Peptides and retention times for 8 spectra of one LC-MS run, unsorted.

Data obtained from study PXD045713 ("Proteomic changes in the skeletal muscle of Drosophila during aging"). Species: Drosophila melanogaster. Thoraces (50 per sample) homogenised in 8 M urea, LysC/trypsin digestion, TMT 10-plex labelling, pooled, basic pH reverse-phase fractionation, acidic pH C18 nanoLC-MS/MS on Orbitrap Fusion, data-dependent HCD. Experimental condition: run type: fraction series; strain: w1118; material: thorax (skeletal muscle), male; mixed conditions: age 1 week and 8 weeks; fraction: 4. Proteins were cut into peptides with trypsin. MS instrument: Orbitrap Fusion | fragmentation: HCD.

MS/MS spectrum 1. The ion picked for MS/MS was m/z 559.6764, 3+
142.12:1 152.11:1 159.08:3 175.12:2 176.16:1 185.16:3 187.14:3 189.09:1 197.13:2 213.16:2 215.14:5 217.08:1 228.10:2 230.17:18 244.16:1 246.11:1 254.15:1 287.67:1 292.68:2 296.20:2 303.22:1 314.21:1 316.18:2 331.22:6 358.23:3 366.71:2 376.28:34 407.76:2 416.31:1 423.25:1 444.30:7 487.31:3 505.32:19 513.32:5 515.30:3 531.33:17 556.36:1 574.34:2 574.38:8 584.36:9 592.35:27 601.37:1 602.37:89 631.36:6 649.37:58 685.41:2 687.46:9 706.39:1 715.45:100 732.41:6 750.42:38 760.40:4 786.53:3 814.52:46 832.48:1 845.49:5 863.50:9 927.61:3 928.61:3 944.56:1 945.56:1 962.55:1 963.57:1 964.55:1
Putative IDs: {"(+229.16)-TISAIVLTGSEK(+229.16)": "99%"}
Peak labels: 159.08 SA internal | 185.16 IV-28 internal | 187.14 LT-28 internal | 189.09 SE-28 internal | 197.13 LT-18 internal | 213.16 IV internal | 215.14 LT internal | 217.08 SE internal | 228.10 TGS-18 internal | 230.17 whole tag | 244.16 y2-18^2 | 246.11 TGS internal | 287.67 y3-18^2 | 296.20 VLT-18 internal | 303.22 a1 | 314.21 VLT internal | 316.18 y4-18^2 | 331.22 b1 | 366.71 y5-18^2 | 376.28 y1 | 416.31 a2 | 423.25 y6-18^2 | 444.30 b2 | 487.31 y2-18 | 505.32 y2 | 513.32 b3-18 | 531.33 b3 | 574.34 y3-18 | 574.38 a4 | 584.36 b4-18 | 592.35 y3 | 602.37 b4 | 631.36 y4-18 | 649.37 y4 | 687.46 a5 | 715.45 b5 | 732.41 y5-18 | 750.42 y5 | 786.53 a6 | 814.52 b6 | 845.49 y6-18 | 863.50 y6 | 927.61 b7 | 928.61 b7 iso1 | 944.56 y7-18
Probable second peptide in the scan: (+229.16)-LGDGLFLR (2+, m/z 560.34): 175.12 y1 | 515.30 b3 | 685.41 b5 | 832.48 b6 | 945.56 b7
Elution time: 85.9 minutes

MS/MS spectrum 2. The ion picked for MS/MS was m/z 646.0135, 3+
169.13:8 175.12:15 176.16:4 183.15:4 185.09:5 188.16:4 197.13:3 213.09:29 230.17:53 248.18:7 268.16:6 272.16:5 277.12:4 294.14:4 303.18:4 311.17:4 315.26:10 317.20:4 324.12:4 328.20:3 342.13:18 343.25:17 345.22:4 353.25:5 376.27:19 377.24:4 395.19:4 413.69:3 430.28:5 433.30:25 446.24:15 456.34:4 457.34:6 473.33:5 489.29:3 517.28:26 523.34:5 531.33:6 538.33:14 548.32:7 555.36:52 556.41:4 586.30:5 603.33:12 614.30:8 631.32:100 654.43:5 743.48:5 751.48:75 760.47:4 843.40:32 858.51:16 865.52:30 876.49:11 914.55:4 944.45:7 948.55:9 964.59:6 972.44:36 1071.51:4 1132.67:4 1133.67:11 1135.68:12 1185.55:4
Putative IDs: {"(+229.16)-SEANPDEVNPVPLGIR": "99%"}
Peak labels: 169.13 PV-28 internal | 175.12 y1 | 185.09 PD-28 internal | 197.13 PV internal | 213.09 PD internal | 230.17 whole tag | 268.16 PLG internal | 311.17 VNP internal | 317.20 b1 | 324.12 PDE-18 internal | 328.20 y3-17 | 342.13 PDE internal | 345.22 y3 | 446.24 b2 | 489.29 a3 | 517.28 b3 | 538.33 y5-17 | 555.36 y5 | 603.33 a4 | 614.30 b4-17 | 631.32 b4 | 654.43 y6 | 751.48 y7 | 843.40 b6 | 865.52 y8 | 944.45 a7 | 964.59 y9 | 972.44 b7 | 1071.51 b8 | 1185.55 b9
Elution time: 69.8 minutes

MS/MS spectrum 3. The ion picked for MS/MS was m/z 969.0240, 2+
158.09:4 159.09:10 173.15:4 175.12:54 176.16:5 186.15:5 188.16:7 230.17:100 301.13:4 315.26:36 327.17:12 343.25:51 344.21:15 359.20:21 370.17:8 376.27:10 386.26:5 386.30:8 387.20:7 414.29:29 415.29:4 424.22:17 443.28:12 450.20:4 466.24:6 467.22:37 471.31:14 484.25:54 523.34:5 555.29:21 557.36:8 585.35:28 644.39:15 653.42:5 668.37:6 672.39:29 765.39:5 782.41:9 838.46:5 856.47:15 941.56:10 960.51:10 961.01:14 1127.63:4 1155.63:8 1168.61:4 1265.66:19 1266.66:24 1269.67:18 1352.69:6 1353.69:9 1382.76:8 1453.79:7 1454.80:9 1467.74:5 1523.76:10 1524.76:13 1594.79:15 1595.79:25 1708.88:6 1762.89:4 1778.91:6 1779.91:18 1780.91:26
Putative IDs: {"(+229.16)-LAGNSPSLWNIAPPDR": "99%"}
Peak labels: 158.09 y1-17 | 159.09 Imm-W | 175.12 y1 | 230.17 whole tag | 301.13 WN internal | 315.26 a1 | 343.25 b1 | 370.17 y3-17 | 386.30 a2 | 387.20 y3 | 414.29 b2 | 466.24 y4-18 | 467.22 y4-17 | 471.31 b3 | 484.25 y4 | 555.29 y5 | 557.36 a4 | 585.35 b4 | 644.39 a5 | 668.37 y6 | 672.39 b5 | 765.39 y7-17 | 782.41 y7 | 838.46 b7-18 | 856.47 b7 | 960.51 prec-17^2 | 961.01 prec-17^2 iso1 | 1127.63 a9 | 1155.63 b9 | 1168.61 y10 | 1265.66 y11 | 1266.66 y11 iso1 | 1269.67 b10 | 1352.69 y12 | 1353.69 y12 iso1 | 1382.76 b11 | 1453.79 b12 | 1454.80 b12 iso1 | 1523.76 y14 | 1524.76 y14 iso1 | 1594.79 y15 | 1595.79 y15 iso1
Elution time: 95.2 minutes

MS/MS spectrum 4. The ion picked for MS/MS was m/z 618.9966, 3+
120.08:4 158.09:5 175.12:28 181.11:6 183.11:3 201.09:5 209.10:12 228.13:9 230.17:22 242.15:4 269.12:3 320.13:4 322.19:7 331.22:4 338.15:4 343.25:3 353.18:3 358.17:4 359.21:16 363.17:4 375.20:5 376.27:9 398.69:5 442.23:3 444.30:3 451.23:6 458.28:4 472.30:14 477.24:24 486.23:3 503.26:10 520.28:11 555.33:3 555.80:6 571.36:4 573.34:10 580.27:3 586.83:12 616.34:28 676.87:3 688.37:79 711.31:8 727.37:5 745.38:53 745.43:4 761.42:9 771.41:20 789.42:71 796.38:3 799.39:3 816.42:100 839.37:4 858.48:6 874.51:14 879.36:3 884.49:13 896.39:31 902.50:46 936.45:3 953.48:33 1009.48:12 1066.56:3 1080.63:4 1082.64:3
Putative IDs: {"(+229.16)-EITDTLHAELQAER": "99%"}
Peak labels: 158.09 y1-17 | 175.12 y1 | 181.11 HA-28 internal | 201.09 AE internal | 209.10 HA internal | 230.17 whole tag | 242.15 LQ internal | 320.13 HAE-18 internal | 322.19 LHA internal | 331.22 a1 | 338.15 HAE internal | 358.17 y3-17 | 359.21 b1 | 375.20 y3 | 442.23 AELQ internal | 444.30 a2 | 451.23 LHAE internal | 472.30 b2 | 477.24 y8^2 | 486.23 y4-17 | 503.26 y4 | 520.28 b7^2 | 555.33 b3-18 | 555.80 b8^2 | 573.34 b3 | 616.34 y5 | 676.87 b10^2 | 688.37 b4 | 727.37 y6-18 | 745.38 y6 | 761.42 a5 | 771.41 b5-18 | 789.42 b5 | 799.39 y7-17 | 816.42 y7 | 874.51 a6 | 884.49 b6-18 | 902.50 b6 | 936.45 y8-17 | 953.48 y8 | 1066.56 y9
Elution time: 56.9 minutes

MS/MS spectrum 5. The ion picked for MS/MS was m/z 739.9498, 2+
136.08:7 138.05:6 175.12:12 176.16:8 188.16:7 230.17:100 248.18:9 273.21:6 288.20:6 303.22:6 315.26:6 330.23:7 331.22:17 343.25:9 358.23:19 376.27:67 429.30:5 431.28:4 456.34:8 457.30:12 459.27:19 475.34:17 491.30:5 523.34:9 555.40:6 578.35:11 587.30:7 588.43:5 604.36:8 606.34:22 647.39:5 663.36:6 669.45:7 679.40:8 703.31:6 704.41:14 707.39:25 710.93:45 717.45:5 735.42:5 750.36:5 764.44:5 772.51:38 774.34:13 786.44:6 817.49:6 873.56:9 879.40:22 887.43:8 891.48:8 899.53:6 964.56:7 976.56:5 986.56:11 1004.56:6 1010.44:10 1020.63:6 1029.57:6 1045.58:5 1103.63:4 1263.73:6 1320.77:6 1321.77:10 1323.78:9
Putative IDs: {"(+229.16)-TQFTPSIVK(+229.16)": "99%"}
Peak labels: 230.17 whole tag | 303.22 a1 | 331.22 b1 | 376.27 y1 | 431.28 a2 | 459.27 b2 | 475.34 y2 | 578.35 a3 | 588.43 y3 | 606.34 b3 | 679.40 a4 | 707.39 b4 | 772.51 y5 | 873.56 y6 | 891.48 b6 | 976.56 a7 | 1004.56 b7 | 1020.63 y7 | 1103.63 b8
Elution time: 68.0 minutes

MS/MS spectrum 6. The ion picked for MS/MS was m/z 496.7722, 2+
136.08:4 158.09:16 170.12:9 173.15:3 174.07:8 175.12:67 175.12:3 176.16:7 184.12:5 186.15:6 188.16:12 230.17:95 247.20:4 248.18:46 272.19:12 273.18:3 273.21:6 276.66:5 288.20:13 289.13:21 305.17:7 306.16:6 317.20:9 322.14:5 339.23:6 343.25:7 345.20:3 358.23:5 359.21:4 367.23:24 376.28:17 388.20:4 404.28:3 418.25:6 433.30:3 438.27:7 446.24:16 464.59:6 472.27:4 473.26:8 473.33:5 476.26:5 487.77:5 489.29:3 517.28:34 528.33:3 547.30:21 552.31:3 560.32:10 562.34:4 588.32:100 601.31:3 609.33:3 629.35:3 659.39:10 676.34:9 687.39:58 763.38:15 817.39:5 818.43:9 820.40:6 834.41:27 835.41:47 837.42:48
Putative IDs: {"(+229.16)-SEAAVMR": "99%"}
Peak labels: 158.09 y1-17 | 175.12 y1 | 230.17 whole tag | 289.13 y2-17 | 306.16 y2 | 317.20 b1 | 388.20 y3-17 | 418.25 a2 | 446.24 b2 | 476.26 y4 | 487.77 prec-18^2 | 489.29 a3 | 517.28 b3 | 547.30 y5 | 560.32 a4 | 588.32 b4 | 659.39 a5 | 676.34 y6 | 687.39 b5 | 818.43 b6
Elution time: 29.8 minutes

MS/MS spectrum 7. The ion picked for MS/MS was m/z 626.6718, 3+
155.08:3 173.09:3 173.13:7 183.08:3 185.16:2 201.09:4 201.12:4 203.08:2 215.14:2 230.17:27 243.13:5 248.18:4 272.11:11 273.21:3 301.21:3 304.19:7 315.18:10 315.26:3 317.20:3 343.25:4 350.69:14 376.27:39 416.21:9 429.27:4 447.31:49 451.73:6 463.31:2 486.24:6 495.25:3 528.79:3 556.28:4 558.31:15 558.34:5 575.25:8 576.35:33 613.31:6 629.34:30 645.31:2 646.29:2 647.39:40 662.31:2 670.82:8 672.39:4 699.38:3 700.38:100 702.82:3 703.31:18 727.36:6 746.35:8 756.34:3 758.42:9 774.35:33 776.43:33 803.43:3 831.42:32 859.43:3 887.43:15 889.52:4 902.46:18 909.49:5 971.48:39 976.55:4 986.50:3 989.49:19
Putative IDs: {"(+229.16)-AQEAAMASIEAEAK(+229.16)": "99%"}
Peak labels: 173.09 EA-28 internal | 173.13 SI-28 internal | 183.08 EA-18 internal | 201.09 EA internal | 201.12 SI internal | 203.08 AM internal | 215.14 IE-28 internal | 230.17 whole tag | 243.13 IE internal | 273.21 a1 | 301.21 b1 | 376.27 y1 | 429.27 b2 | 447.31 y2 | 558.31 b3 | 558.34 y3-18 | 576.35 y3 | 629.34 b4 | 647.39 y4 | 672.39 a5 | 700.38 b5 | 758.42 y5-18 | 776.43 y5 | 803.43 a6 | 831.42 b6 | 889.52 y6 | 902.46 b7 | 971.48 b8-18 | 976.55 y7 | 989.49 b8
Elution time: 63.3 minutes

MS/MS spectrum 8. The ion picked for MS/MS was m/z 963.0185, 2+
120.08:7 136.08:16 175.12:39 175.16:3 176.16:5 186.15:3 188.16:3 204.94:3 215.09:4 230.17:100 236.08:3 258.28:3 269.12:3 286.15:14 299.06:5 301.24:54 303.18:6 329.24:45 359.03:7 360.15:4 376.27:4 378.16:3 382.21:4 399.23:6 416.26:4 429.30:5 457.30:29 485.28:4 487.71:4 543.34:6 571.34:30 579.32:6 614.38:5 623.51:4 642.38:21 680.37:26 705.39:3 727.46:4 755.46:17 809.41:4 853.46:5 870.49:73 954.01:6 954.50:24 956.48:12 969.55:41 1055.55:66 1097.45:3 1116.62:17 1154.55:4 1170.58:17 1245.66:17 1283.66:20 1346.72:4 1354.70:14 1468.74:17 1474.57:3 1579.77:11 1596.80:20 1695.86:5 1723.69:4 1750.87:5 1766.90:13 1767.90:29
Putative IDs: {"(+229.16)-VQNALDVFETYLQR": "99%"}
Peak labels: 120.08 Imm-F | 136.08 Imm-Y | 175.12 y1 | 230.17 whole tag | 286.15 y2-17 | 301.24 a1 | 303.18 y2 | 329.24 b1 | 360.15 FET-18 internal | 378.16 FET internal | 399.23 y3-17 | 416.26 y3 | 429.30 a2 | 457.30 b2 | 543.34 a3 | 571.34 b3 | 579.32 y4 | 614.38 a4 | 642.38 b4 | 680.37 y5 | 727.46 a5 | 755.46 b5 | 809.41 y6 | 853.46 b6-17 | 870.49 b6 | 954.01 prec-18^2 | 954.50 prec-17^2 | 956.48 y7 | 969.55 b7 | 1055.55 y8 | 1116.62 b8 | 1170.58 y9 | 1245.66 b9 | 1283.66 y10 | 1346.72 b10 | 1354.70 y11 | 1468.74 y12 | 1579.77 y13-17 | 1596.80 y13
Elution time: 135.2 minutes